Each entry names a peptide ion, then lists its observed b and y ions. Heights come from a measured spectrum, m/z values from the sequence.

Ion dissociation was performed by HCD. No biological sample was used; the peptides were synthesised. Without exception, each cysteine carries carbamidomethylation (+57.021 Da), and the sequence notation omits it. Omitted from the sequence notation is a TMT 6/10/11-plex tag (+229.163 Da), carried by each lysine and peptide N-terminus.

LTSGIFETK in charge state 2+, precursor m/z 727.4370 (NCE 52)
343.2543 100 b1+
376.2757 43 y1+
444.3019 46 b2+
477.3234 29 y2+
531.3340 42 b3+
588.3555 86 b4+
606.3660 7 y3+
701.4395 15 b5+
753.4344 7 y4+
848.5079 5 b6+
977.5505 2 b7+